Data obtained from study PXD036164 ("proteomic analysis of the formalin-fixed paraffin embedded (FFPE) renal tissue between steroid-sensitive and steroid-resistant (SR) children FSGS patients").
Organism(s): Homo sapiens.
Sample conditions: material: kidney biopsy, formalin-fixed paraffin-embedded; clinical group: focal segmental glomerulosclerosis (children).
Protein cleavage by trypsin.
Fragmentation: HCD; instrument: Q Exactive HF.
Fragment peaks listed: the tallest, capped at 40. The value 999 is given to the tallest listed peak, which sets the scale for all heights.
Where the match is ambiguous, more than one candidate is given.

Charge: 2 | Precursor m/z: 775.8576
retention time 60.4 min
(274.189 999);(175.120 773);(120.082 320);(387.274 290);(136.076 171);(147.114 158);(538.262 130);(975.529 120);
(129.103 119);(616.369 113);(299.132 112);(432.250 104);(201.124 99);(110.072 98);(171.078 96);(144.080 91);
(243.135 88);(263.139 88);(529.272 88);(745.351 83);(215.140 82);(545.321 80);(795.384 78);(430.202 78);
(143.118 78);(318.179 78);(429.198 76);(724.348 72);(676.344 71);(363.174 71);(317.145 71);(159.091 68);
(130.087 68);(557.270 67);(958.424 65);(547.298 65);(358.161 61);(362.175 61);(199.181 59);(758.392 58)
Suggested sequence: STQFEYAWC[Trioxidation]LVR
Assignment confidence: good
Alternative assignments: none close
Share of listed intensity explained: 57%
Cleavages seen: 7 of 11
Protein match: Mitochondrial fission 1 protein (FIS1, Q9Y3D6)
Organism: Homo sapiens
Precursor neutral mass: 1549.701 Da
Order not shown by the fragments: S1-Q3, F4-Y6
Marked peaks:
(274.189 999) "y_2";(175.120 773) "y_1";(120.082 320) "imm. F";(387.274 290) "y_3";(136.076 171) "imm. Y";(147.114 158) "unassigned";(538.262 130) "y_4";(975.529 120) "unassigned";
(129.103 119) "unassigned";(616.369 113) "unassigned";(299.132 112) "b_3-H2O";(432.250 104) "unassigned";(201.124 99) "unassigned";(110.072 98) "unassigned";(171.078 96) "b_2-H2O";(144.080 91) "unassigned";
(243.135 88) "unassigned";(263.139 88) "unassigned";(529.272 88) "unassigned";(745.351 83) "unassigned";(215.140 82) "unassigned";(545.321 80) "unassigned";(795.384 78) "y_6";(430.202 78) "unassigned";
(143.118 78) "unassigned";(318.179 78) "unassigned";(429.198 76) "unassigned";(724.348 72) "y_5";(676.344 71) "unassigned";(363.174 71) "unassigned";(317.145 71) "b_3";(159.091 68) "imm. W";
(130.087 68) "unassigned";(557.270 67) "unassigned";(958.424 65) "unassigned";(547.298 65) "unassigned";(358.161 61) "unassigned";(362.175 61) "unassigned";(199.181 59) "unassigned";(758.392 58) "unassigned"